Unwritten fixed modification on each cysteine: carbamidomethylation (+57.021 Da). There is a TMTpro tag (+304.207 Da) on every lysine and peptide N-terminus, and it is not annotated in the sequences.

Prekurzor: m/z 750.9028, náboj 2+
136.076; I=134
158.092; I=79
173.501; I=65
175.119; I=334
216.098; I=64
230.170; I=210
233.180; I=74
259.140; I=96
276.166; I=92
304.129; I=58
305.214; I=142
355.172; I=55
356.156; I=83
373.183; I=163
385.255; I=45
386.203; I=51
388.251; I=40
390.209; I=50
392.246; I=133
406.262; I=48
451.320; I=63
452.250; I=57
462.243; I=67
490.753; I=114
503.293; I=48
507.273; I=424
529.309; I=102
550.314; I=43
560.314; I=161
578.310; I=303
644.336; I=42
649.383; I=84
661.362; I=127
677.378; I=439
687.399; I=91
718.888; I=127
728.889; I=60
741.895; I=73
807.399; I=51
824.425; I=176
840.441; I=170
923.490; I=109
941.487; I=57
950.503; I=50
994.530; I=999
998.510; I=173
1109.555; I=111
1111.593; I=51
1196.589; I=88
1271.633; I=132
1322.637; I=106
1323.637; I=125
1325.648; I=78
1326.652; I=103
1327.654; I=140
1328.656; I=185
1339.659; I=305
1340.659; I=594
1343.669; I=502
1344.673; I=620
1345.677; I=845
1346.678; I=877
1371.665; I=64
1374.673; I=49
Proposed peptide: SDAVYTGLNTR
Match probability: 0.99
Modified residues: only the fixed ones
Calculated mass: 1499.7905 Da
Precursor error: +0.4 ppm
Explained intensity: 44%
From protein: High affinity immunoglobulin epsilon receptor subunit gamma (Fcer1g, P20411)
Residues: 61-71
Precursor neutral mass: 1499.791 Da
Stretches of unproven order: none
Peak identities:
136.076,Y immonium
158.092,y1-NH3
175.119,y1
216.098,internal NT
259.140,y2-NH3
276.166,y2
305.214,cleaved tag
373.183,y3-NH3
386.203,internal TGLN
390.209,y3
392.246,b1
503.293,y4
507.273,b2
550.314,a3
560.314,y5
578.310,b3
644.336,y6-NH3
649.383,a4
661.362,y6
677.378,b4
741.895,precursor-H2O²⁺
807.399,y7-NH3
824.425,y7
840.441,b5
923.490,y8
941.487,b6
994.530,y9
998.510,b7
1109.555,y10
1111.593,b8

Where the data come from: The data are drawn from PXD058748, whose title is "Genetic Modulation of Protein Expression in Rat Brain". Species: Rattus norvegicus. The sample: material: whole brain. Peptides were produced with trypsin as the protease. Fragmentation by HCD; spectra measured on Orbitrap Fusion.